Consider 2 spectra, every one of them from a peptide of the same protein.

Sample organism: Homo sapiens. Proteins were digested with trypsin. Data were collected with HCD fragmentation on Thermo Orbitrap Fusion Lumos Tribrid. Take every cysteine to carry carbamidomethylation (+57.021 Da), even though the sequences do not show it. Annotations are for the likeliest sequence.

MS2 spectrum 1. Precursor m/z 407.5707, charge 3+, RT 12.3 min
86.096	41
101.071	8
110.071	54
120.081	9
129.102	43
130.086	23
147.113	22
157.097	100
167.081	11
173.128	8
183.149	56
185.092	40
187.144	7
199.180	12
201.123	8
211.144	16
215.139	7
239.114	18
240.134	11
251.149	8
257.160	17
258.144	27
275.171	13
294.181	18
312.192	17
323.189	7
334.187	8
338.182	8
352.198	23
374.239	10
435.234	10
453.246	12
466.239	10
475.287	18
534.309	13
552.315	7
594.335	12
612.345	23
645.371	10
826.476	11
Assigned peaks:
immonium L/I: 86.096
immonium Q: 101.071
immonium H: 110.071
y1-H2O: 129.102
y1-NH3: 130.086
y1: 147.113
a2: 157.097
b2-H2O: 167.081
internal-TV-CO: 173.128
internal-PL-CO: 183.149
b2: 185.092
internal-LT-CO: 187.144
internal-TV: 201.123
internal-PL: 211.144
internal-LT: 215.139
internal-HT: 239.114
internal-LH: 251.149
y2-H2O: 257.160
y2-NH3: 258.144
y2: 275.171
internal-PLT-H2O: 294.181
internal-PLT: 312.192
internal-TLH-H2O: 334.187
internal-HTV: 338.182
internal-TLH: 352.198
y3: 374.239
internal-TLHT: 453.246
internal-HTVQ: 466.239
y4: 475.287
y5-H2O: 594.335
y5: 612.345
y7: 826.476
Top candidate: PSPLTLHTVQK
Probability: 99%

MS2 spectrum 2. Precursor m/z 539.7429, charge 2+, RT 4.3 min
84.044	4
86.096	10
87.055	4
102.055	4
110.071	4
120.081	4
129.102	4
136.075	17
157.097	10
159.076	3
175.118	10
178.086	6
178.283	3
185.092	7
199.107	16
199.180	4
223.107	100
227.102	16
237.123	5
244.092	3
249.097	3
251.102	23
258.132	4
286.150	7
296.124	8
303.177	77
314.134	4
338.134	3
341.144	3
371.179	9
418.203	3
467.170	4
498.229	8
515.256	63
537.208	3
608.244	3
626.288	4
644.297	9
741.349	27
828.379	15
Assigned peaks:
immonium E-H2O: 84.044
immonium E: 102.055
immonium Y: 136.075
internal-SP-CO: 157.097
y1: 175.118
internal-SP: 185.092
internal-PE-CO: 199.107
a2: 223.107
internal-PE: 227.102
internal-DQ: 244.092
b2: 251.102
y4 2+: 258.132
y2-NH3: 286.150
internal-SPE-H2O: 296.124
y2: 303.177
internal-SPE: 314.134
b3: 338.134
internal-PDQ: 341.144
y6 2+: 371.179
y3: 418.203
y4-NH3: 498.229
y4: 515.256
y5-H2O: 626.288
y5: 644.297
y6: 741.349
y7: 828.379
Top candidate: SYSPEPDQR
Probability: 99%

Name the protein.
Tripeptidyl-peptidase 1 (TPP1, O14773).

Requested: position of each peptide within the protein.
SYSPEPDQR (20-28), PSPLTLHTVQK (91-101).

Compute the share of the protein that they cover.
20 of the 563 residues, or 4%.